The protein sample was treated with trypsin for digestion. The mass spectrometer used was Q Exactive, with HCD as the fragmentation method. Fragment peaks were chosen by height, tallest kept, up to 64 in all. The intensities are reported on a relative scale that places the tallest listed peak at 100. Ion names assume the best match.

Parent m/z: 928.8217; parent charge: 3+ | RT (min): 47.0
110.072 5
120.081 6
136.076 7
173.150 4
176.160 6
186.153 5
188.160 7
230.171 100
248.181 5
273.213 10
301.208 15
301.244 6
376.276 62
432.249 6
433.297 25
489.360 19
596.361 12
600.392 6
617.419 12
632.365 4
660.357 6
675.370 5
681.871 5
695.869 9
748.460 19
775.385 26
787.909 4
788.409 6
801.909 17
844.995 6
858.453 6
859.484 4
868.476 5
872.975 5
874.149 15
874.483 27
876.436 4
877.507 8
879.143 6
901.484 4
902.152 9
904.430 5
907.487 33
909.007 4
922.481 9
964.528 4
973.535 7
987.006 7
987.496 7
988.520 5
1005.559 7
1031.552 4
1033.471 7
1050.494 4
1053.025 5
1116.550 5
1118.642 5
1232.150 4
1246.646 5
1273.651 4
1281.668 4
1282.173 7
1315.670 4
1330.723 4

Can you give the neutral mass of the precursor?
2783.443 Da, i.e. (m/z − 1.00728) × 3.

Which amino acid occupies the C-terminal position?
Residue: lysine (K).

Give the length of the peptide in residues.
Residues: 16.

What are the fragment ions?
m/z 230.171: whole tag
m/z 273.213: a1
m/z 301.208: b1
m/z 376.276: y1
m/z 432.249: b2
m/z 489.360: y2
m/z 600.392: y3-NH3
m/z 617.419: y3
m/z 632.365: a3
m/z 660.357: b3
m/z 695.869: b7^2
m/z 748.460: y4
m/z 775.385: b4
m/z 859.484: y5-H2O
m/z 876.436: a5
m/z 877.507: y5
m/z 904.430: b5
m/z 907.487: p-CH4SO^3
m/z 1005.559: y6
m/z 1033.471: b6
m/z 1118.642: y7
m/z 1330.723: y9-CH4SO

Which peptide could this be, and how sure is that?
(tmt)-AMK(succ)DEEK(tmt)M(ox)ELQEMQLK(tmt)
Assignment confidence: 0.90

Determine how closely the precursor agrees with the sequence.
m/z (calc) = 928.8194; error = +2.5 ppm.